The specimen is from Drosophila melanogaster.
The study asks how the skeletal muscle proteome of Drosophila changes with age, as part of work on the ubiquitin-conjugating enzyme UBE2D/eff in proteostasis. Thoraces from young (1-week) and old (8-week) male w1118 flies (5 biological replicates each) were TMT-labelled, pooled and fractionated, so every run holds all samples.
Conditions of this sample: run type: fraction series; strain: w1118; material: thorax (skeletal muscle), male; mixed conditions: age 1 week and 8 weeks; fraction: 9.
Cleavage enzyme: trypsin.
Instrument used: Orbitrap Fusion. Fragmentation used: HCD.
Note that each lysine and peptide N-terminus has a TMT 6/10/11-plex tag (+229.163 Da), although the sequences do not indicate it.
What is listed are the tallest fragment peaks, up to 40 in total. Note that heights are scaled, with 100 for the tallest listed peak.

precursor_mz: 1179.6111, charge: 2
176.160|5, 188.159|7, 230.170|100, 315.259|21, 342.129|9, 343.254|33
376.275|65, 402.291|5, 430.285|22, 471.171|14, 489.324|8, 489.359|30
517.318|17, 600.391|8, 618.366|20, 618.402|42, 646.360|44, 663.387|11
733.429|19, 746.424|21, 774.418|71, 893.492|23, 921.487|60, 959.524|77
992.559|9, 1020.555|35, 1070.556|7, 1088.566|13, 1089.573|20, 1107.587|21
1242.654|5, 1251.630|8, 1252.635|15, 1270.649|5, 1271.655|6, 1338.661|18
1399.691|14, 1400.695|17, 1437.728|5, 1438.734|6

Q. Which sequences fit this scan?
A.
#1 LSSEQFVSYEPEDEIK | confident, 99%

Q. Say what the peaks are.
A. y1+ = 376.28 | y2+ = 489.36 | y3+ = 618.40 | y4+ = 733.43 | y6+ = 959.52 | y7+ = 1088.57 | y8+ = 1251.63 | y9+ = 1338.66 | y10+ = 1437.73 | b1+ = 343.25 | b2+ = 430.29 | b3+ = 517.32 | b4+ = 646.36 | b5+ = 774.42 | b6+ = 921.49 | b7+ = 1020.56 | b8+ = 1107.59 | b9+ = 1270.65 | b10+ = 1399.69 | y3-H2O+ = 600.39 | y7-H2O+ = 1070.56 | b8-H2O+ = 1089.57 | b9-H2O+ = 1252.64 | a1+ = 315.26 | a2+ = 402.29 | a3+ = 489.32 | a4+ = 618.37 | a5+ = 746.42 | a6+ = 893.49 | a7+ = 992.56 | a9+ = 1242.65 | int. PED = 342.13 | int. EPED = 471.17 | tag ion = 230.17 | b9+ isotope = 1271.66 | b10+ isotope = 1400.70 | y10+ isotope = 1438.73

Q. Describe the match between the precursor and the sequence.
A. The error is +1.4 ppm relative to the theoretical m/z of 1179.6095.

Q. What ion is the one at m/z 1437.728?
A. The signal at m/z 1437.728 is annotated y10+: the last 10 residues (VSYEPEDEIK), charge 1+.

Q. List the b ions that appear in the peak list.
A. b1, b2, b3, b4, b5, b6, b7, b8, b9 and b10.

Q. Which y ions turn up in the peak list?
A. y1, y2, y3, y4, y6, y7, y8, y9 and y10.